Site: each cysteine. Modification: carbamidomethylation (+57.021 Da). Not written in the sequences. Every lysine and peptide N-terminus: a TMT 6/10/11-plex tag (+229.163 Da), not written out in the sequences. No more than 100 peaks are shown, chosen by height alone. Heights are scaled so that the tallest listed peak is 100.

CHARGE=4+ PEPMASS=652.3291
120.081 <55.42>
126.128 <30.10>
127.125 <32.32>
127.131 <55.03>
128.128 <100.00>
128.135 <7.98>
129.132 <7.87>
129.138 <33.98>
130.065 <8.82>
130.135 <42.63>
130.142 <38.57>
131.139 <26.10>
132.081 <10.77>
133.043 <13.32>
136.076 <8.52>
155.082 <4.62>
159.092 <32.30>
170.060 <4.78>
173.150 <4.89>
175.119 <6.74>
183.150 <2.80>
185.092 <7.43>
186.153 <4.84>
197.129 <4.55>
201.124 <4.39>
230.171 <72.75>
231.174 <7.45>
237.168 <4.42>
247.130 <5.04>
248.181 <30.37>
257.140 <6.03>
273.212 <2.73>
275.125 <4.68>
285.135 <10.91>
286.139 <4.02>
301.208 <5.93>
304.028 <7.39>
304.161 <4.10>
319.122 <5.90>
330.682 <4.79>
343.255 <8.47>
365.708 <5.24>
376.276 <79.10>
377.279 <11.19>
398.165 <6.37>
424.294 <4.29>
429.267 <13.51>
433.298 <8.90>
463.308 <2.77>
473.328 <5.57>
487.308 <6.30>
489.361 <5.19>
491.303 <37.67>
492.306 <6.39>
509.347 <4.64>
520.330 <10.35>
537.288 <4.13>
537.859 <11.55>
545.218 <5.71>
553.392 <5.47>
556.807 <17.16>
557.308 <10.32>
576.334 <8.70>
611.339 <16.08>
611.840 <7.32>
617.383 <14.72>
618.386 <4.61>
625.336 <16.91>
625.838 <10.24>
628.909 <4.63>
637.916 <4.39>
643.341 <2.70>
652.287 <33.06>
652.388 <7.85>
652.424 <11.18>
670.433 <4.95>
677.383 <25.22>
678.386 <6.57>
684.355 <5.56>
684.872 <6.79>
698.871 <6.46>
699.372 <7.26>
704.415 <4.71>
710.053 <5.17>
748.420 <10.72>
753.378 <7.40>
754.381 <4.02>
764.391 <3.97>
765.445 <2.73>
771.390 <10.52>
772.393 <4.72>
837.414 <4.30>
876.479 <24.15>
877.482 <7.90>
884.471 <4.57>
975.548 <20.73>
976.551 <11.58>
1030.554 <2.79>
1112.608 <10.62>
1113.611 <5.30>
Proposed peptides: {"AQFTAQVHHFMELCWDK": "99%"}
Modified residues: only the fixed ones
Monoisotopic mass: 2605.2976 Da
Mass error: -3.9 ppm
Share of listed intensity explained: 71%
Protein match: Mitochondrial import inner membrane translocase subunit Tim8 B (Timm8b, P62077)
Species: Mus musculus
Precursor neutral mass: 2605.287 Da
Residues whose order the peaks leave open: E12-L13, C14-W15
Fragment ions:
m/z 120.081: imm F
m/z 126.128: tag reporter
m/z 127.125: tag reporter
m/z 127.131: tag reporter
m/z 128.128: tag reporter
m/z 128.135: tag reporter
m/z 129.132: tag reporter
m/z 129.138: tag reporter
m/z 130.135: tag reporter
m/z 130.142: tag reporter
m/z 131.139: tag reporter
m/z 133.043: imm C(cam)
m/z 159.092: imm W
m/z 230.171: tag ion
m/z 231.174: tag ion isotope
m/z 247.130: internal HH-CO
m/z 257.140: internal HF-CO
m/z 273.212: a1
m/z 275.125: internal HH
m/z 285.135: internal HF
m/z 286.139: internal HF isotope
m/z 301.208: b1
m/z 330.682: y3-NH3++
m/z 376.276: y1
m/z 377.279: y1 isotope
m/z 429.267: b2
m/z 491.303: y2
m/z 492.306: y2 isotope
m/z 545.218: internal HFME
m/z 556.807: b8++
m/z 557.308: b8++ isotope
m/z 576.334: b3
m/z 625.336: b9++
m/z 625.838: b9++ isotope
m/z 677.383: b4
m/z 678.386: b4 isotope
m/z 698.871: b10++
m/z 699.372: b10++ isotope
m/z 748.420: b5
m/z 764.391: b11++
m/z 837.414: y4
m/z 876.479: b6
m/z 877.482: b6 isotope
m/z 975.548: b7
m/z 976.551: b7 isotope
m/z 1112.608: b8
m/z 1113.611: b8 isotope

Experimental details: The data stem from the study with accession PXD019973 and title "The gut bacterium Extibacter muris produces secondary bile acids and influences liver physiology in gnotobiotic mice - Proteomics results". Origin (species): Mus musculus. Sample conditions: material: liver. Peptides were produced with trypsin as the protease. Tandem mass spectra were obtained on Q Exactive HF.